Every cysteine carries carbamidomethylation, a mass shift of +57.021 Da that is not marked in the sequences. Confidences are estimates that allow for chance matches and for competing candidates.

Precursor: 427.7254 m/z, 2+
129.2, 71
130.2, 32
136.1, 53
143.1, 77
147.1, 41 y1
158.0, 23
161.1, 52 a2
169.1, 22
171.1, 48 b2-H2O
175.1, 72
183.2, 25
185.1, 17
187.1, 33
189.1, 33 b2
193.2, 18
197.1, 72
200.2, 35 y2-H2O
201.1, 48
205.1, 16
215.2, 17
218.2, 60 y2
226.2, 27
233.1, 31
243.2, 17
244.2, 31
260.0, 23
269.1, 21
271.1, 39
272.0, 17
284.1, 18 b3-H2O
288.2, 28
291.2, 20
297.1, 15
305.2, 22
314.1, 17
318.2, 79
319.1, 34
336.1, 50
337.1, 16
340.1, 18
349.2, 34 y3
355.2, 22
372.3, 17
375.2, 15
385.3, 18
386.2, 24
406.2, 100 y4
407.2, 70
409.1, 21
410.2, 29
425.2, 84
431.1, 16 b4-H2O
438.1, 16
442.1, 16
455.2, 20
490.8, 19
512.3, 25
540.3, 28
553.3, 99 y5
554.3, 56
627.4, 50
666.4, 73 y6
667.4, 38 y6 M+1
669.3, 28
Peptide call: STLFGMAK (99%)
PTMs: none; Chemical formula: C38H63N9O11S; Explained intensity: 28%; Backbone bonds with an ion: 6 of 7; Organism: Trichodesmium erythraeum; Order taken from the database: S1-T2

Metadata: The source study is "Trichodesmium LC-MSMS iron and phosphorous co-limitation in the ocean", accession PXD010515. Material from Trichodesmium erythraeum IMS101 was analysed. Sample details: strain: IMS101. The protein sample was treated with trypsin for digestion. Spectra from Orbitrap Fusion. Low-resolution MS/MS; allow 0.5 m/z on fragment masses.